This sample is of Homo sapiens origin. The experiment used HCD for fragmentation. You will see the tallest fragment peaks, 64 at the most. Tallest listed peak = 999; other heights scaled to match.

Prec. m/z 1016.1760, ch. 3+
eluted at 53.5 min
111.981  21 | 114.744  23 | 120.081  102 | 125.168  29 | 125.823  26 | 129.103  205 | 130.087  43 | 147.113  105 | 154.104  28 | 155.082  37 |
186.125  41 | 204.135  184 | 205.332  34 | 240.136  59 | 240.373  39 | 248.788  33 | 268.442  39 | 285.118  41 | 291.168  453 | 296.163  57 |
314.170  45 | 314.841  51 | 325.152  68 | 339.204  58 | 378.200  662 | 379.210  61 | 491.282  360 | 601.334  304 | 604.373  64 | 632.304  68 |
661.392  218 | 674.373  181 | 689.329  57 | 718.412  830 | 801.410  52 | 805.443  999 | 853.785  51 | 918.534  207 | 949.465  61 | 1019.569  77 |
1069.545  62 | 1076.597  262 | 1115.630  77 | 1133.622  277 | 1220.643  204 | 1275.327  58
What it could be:
- GLSVM[+15.9949]QGPYSETASFAALSGGTLSGGILSSGK, 99%
PTMs: oxidation on M5; Elemental formula: C131H212N34O47S; Calculated monoisotopic mass: 3045.4965 Da; Intensity explained: 79%; Bonds covered: 16 of 31; Measured neutral mass: 3045.506 Da; Order not shown by the fragments: G1-Q6, P8-L18
Peak assignments: 120.08: immonium F, 129.10: y1-H2O, 130.09: y1-NH3, 147.11: y1, 155.08: internal GP, 186.13: y2-H2O, 204.14: y2, 240.14: b3-H2O, 291.17: y3, 339.20: b4-H2O, 378.20: y4, 491.28: y5, 604.37: y6, 632.30: b6, 661.39: y7, 689.33: b7, 718.41: y8, 805.44: y9, 918.53: y10, 1019.57: y11, 1076.60: y12, 1133.62: y13, 1220.64: y14